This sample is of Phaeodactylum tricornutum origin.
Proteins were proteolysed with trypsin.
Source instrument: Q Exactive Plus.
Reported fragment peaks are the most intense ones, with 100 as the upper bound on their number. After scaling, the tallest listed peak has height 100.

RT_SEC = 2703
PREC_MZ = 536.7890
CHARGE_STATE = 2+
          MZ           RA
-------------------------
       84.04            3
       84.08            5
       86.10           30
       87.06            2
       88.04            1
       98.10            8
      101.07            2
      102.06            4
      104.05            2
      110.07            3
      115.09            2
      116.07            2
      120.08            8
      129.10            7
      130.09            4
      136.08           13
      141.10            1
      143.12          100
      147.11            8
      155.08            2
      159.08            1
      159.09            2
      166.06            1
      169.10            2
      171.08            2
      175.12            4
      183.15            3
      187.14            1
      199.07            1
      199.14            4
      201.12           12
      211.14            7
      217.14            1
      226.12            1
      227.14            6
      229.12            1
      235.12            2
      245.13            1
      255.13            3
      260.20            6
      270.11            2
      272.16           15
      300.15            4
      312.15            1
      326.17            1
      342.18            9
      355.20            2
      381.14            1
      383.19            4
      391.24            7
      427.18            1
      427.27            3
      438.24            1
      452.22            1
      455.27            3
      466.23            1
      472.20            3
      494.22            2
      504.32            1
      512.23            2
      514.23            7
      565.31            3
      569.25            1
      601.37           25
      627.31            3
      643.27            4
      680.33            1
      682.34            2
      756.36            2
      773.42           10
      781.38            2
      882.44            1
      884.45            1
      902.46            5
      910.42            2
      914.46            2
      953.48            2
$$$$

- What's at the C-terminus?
  Lysine (K).

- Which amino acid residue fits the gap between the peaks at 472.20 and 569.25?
  A gap of 97.05 fits proline (P), residue mass 97.05.

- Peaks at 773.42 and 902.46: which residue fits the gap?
  Observed 129.04, residue mass 129.04, matched to glutamate (E).

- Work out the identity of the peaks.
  {"y1+": 147.11, "y2+": 260.20, "y3+": 391.24, "y4+": 504.32, "y5+": 601.37, "y7+": 773.42, "y8+": 902.46, "b2+": 300.15, "b4+": 472.20, "b5+": 569.25, "b6+": 682.34, "y1-H2O+": 129.10, "y1-NH3+": 130.09, "y8-H2O+": 884.45, "a1+": 143.12, "a2+": 272.16, "internal PL-CO": 183.15, "internal PL": 211.14, "internal LM-CO": 217.14, "internal LM": 245.13, "internal GDP": 270.11, "internal DPL": 326.17, "internal PLM": 342.18, "internal GDPL": 383.19, "internal PLMI": 455.27, "imm. E-H2O": 84.04, "imm. K-NH3": 84.08, "imm. L/I": 86.10, "imm. D": 88.04, "imm. E": 102.06, "imm. M": 104.05}

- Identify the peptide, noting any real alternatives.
  (cam)-LEGDPLMIK (90%)